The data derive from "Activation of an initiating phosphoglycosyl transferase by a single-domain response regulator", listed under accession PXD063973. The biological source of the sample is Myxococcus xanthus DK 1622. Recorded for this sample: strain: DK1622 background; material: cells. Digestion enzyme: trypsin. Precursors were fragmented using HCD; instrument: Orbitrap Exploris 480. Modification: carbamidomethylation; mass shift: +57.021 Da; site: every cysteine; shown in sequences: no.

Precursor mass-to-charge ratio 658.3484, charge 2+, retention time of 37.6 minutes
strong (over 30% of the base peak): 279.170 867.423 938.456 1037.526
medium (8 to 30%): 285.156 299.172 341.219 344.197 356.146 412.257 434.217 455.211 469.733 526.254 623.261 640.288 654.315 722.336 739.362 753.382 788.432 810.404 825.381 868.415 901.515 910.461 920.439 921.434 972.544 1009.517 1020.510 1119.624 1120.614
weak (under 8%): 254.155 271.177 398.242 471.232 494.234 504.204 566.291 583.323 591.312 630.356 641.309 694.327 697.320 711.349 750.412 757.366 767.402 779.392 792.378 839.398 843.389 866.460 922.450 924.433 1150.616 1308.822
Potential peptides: {"LGNPEEVAGAVLF": "near certain"}
Modified residues: none
Formula: C60H94N14O19
Monoisotopic mass: 1314.6820 Da
Cleavages seen: 8 of 12
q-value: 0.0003
Species: Myxococcus xanthus
Precursor neutral mass: 1314.682 Da
Specificity: one end was not made by the enzyme
Order not fixed by the main ion series: L1-N3, P4-E6
Explained peaks: 279.170 is y2; 285.156 is b3; 299.172 is int VAGA; 341.219 is int GAVL; 356.146 is int PEE; 455.211 is int PEEV; 526.254 is int PEEVA; 623.261 is b6-NH3; 640.288 is b6; 722.336 is b7-NH3; 739.362 is b7; 792.378 is b8-H2O; 810.404 is b8; 867.423 is b9; 910.461 is a10; 920.439 is b10-H2O; 921.434 is b10-NH3; 938.456 is b10; 1020.510 is b11-NH3; 1037.526 is b11; 1150.616 is b12